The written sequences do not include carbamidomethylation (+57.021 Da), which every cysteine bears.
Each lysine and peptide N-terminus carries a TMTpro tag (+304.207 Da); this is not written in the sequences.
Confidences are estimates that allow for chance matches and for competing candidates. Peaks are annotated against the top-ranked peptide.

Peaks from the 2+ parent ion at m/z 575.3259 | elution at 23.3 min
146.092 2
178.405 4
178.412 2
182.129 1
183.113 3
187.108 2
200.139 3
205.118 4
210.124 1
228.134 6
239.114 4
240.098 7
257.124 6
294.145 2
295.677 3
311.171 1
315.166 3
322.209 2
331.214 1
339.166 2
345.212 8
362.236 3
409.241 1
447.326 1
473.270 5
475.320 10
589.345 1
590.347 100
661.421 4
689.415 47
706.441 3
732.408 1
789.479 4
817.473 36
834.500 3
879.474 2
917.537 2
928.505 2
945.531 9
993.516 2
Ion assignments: 187.11 y(2)-H2O | 200.14 int VQ-CO | 205.12 y(2) | 228.13 int VQ | 257.12 int QQ | 315.17 y(3)-H2O | 362.24 b(1) | 447.33 a(2) | 475.32 b(2) | 590.35 b(3) | 661.42 a(4) | 689.42 b(4) | 789.48 a(5) | 817.47 b(5) | 917.54 a(6) | 928.51 b(6)-NH3 | 945.53 b(6)
Candidates:
  GIDVQQVS - 0.99
Formula: C43[13C]7H85N11[15N]2O17
Precursor neutral mass: 1148.637 Da
Termini: one end was not made by the enzyme

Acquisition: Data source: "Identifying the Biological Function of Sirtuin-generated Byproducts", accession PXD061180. The sample derives from Homo sapiens. Proteolysis: trypsin. How were the spectra acquired? On Orbitrap Fusion Lumos, using HCD.